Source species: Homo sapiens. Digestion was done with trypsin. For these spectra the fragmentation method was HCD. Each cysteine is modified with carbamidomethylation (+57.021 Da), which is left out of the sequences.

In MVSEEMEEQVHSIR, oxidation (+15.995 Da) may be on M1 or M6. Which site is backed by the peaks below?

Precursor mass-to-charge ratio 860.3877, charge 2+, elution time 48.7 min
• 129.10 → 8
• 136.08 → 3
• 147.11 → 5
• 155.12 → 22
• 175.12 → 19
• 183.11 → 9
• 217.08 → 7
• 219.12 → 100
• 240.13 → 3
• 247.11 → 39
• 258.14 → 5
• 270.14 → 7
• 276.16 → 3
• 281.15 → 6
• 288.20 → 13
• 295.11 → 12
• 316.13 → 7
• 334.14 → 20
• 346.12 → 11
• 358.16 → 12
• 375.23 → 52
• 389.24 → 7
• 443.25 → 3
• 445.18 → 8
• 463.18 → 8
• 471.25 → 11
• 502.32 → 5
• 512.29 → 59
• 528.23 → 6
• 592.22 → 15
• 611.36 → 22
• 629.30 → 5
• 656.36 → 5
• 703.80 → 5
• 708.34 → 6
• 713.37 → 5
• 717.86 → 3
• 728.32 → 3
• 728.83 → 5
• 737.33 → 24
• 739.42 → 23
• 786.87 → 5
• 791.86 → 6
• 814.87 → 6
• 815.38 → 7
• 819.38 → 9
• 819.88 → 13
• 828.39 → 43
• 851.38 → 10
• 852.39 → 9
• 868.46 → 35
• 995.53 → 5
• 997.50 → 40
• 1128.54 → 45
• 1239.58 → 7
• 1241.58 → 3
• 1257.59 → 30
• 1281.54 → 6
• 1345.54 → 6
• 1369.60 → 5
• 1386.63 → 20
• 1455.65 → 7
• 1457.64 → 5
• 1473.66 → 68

The modification resides on M1; written in full, M(ox)VSEEMEEQVHSIR. Fits M1, not M6: b(2) at 247.11, y(9) at 1128.54 and y(12) at 1473.66.

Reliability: secure, 99%
Assigned peaks: 219.12 (a(2)); 1473.66 (y(12)); 512.29 (y(4)); 375.23 (y(3)); 1128.54 (y(9)); 828.39 (precursor-CH4SO 2+); 997.50 (y(8)); 247.11 (b(2)); 868.46 (y(7)); 1257.59 (y(10)); 737.33 (y(12) 2+); 739.42 (y(6)); 611.36 (y(5)); 334.14 (b(3)); 1386.63 (y(11)); 175.12 (y(1)); 592.22 (b(5)); 288.20 (y(2)); 346.12 (int(SEE)); 851.38 (precursor-H2O 2+); 183.11 (b(2)-CH4SO); 463.18 (b(4)); 445.18 (b(4)-H2O); 217.08 (int(SE)); 1455.65 (y(12)-H2O); 270.14 (b(3)-CH4SO); 1239.58 (y(10)-H2O); 316.13 (b(3)-H2O); 1345.54 (b(11)); 528.23 (b(5)-CH4SO); 1281.54 (b(11)-CH4SO); 786.87 (y(13) 2+); 629.30 (y(10) 2+); 1369.60 (y(11)-NH3)